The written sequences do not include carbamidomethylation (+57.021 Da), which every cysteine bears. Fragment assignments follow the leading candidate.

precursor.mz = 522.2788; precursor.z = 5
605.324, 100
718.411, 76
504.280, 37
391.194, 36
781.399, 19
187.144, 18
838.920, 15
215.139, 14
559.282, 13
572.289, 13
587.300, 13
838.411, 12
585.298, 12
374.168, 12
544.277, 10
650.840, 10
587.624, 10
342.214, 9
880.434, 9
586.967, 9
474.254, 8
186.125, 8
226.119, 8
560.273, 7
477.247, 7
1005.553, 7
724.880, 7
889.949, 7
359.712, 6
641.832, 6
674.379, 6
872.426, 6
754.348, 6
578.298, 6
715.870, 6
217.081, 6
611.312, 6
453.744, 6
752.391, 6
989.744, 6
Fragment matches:
391.194	y3
504.280	y4
605.324	y5
718.411	y6
359.712	y6²⁺
342.214	b3
585.298	b6
453.744	b9²⁺
1005.553	b10
650.840	b13²⁺
781.399	b15²⁺
838.411	b16²⁺
559.282	b16³⁺
374.168	y3-NH3
724.880	y13-NH3²⁺
226.119	b2-NH3
752.391	b8-NH3
641.832	b13-H2O²⁺
715.870	b14-NH3²⁺
880.434	b17-NH3²⁺
187.144	TI-CO internal
215.139	TI internal
217.081	TD internal
Interpretation: KNVADGIAHVHASFNNTIITITDR [90%]
Chemical formula: C113H183N35O36
Monoisotopic mass: 2606.3565 Da
Mass error: +0.4 ppm
Explained intensity: 75%
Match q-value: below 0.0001
Protein's organism: Cupriavidus metallidurans
Neutral mass: 2606.358 Da

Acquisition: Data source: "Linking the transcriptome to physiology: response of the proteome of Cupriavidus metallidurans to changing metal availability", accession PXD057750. Organism: Cupriavidus metallidurans CH34. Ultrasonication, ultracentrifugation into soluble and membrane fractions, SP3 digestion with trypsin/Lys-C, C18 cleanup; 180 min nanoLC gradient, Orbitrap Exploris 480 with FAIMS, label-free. Conditions of this sample: medium: Tris-buffered mineral salt medium with sodium gluconate. Enzyme: trypsin. Instrument: Orbitrap Exploris 480 (fragmentation by HCD).